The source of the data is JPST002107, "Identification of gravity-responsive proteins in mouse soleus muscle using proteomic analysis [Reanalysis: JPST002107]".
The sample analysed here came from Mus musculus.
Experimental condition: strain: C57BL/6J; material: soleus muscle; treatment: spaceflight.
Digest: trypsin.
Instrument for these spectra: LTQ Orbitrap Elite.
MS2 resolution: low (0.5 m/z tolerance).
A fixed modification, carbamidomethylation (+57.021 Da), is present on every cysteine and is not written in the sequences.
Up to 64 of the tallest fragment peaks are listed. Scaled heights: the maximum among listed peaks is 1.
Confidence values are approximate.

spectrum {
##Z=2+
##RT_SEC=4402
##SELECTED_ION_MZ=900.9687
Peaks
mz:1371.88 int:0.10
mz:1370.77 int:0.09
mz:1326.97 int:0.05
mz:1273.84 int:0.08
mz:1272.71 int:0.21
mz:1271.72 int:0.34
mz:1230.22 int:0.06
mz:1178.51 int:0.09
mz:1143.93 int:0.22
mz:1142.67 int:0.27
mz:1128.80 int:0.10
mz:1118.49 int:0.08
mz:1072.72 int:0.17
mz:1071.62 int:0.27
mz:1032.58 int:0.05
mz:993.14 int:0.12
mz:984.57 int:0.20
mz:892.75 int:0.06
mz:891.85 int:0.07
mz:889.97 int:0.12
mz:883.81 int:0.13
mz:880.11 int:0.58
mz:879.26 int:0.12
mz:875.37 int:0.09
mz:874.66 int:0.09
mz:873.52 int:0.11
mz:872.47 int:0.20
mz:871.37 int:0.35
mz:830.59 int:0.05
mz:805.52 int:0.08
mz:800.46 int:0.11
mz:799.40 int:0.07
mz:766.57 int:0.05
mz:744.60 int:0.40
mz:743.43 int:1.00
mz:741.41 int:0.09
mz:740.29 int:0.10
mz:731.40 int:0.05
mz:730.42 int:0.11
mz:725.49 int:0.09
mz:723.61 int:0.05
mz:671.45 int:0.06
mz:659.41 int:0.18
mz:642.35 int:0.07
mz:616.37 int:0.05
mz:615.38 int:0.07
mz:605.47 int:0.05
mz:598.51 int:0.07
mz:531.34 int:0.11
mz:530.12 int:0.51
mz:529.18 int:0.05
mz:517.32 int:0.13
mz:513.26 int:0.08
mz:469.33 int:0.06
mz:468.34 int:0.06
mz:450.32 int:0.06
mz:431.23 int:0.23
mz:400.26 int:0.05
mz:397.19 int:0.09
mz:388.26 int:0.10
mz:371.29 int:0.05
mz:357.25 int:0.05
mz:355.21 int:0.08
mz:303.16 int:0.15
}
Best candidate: [Carbamyl]-MQQVEASLQPETLRK
Probability correct: 85%
Other candidates: something else [15%]
Elemental formula: C75H129N23O26S
Share of listed intensity explained: 57%
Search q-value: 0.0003
Residues whose order the peaks leave open: M1-Q3, P10-E11, T12-K15
Annotation: 303.16 (b2 or y2) | 431.23 (b3) | 513.26 (b4-NH3) | 517.32 (y4) | 530.12 (b4) | 642.35 (b5-NH3) | 659.41 (b5) | 725.49 (y6-H2O) | 730.42 (b6) | 731.40 (b6 M+1) | 743.43 (y6) | 744.60 (y6 M+1) | 799.40 (b7-H2O) | 871.37 (y7) | 872.47 (y7 M+1) | 984.57 (y8) | 1071.62 (y9) | 1072.72 (y9 M+1) | 1142.67 (y10) | 1271.72 (y11) | 1272.71 (y11 M+1) | 1370.77 (y12)